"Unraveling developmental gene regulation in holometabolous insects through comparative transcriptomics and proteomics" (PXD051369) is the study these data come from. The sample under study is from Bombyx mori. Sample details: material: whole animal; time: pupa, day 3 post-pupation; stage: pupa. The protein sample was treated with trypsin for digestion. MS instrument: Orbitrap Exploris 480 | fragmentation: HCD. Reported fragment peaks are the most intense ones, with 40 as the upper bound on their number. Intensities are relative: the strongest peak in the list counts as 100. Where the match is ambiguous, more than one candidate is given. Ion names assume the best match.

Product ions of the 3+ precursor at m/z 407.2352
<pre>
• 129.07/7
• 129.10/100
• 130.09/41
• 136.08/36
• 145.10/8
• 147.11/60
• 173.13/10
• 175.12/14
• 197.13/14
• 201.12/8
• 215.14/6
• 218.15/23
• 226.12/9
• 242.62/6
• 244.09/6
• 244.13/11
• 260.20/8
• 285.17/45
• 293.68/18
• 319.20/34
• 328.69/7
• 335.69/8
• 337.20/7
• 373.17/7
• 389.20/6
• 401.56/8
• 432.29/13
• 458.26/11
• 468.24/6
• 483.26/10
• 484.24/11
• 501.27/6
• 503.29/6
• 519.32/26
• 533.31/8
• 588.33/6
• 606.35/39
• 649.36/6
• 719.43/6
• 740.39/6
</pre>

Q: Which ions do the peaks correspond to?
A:
147.11,y1
218.15,y2
319.20,y3
432.29,y4
519.32,y5
606.35,y6
719.43,y7
244.13,b2
501.27,b4
129.10,y1-H2O
130.09,y1-NH3
201.12,y2-NH3
588.33,y6-H2O
226.12,b2-H2O
483.26,b4-H2O
484.24,b4-NH3
242.62,b4-NH3^2+
401.56,parent-NH3^3+
197.13,int LT-H2O
215.14,int LT
373.17,int DKE
458.26,int KEIS

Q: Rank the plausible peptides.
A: KDKEISSLTAK (confidence 99%)

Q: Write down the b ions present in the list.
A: b2 and b4.